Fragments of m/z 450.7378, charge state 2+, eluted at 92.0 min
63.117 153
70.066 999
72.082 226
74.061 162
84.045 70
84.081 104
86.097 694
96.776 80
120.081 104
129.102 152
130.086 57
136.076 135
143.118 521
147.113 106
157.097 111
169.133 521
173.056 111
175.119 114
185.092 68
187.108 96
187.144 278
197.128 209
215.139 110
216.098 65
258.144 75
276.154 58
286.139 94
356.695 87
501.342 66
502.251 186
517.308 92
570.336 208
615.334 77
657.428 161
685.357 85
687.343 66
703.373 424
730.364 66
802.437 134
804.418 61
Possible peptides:
1. [Carbamidomethyl]-LDLPEEK, moderate
Precursor neutral mass: 899.461 Da
Ions assigned:
- imm. P, 70.066
- imm. E-H2O, 84.045
- imm. K-NH3, 84.081
- imm. L/I, 86.097
- y1-H2O, 129.102
- y1-NH3, 130.086
- a1, 143.118
- y1, 147.113
- a2, 258.144
- y2, 276.154
- b2, 286.139
- y4, 502.251
- y5, 615.334
- y6, 730.364

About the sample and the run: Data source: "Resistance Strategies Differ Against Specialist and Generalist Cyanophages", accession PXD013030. The protease here was trypsin. Fragmentation: HCD; instrument: Q Exactive.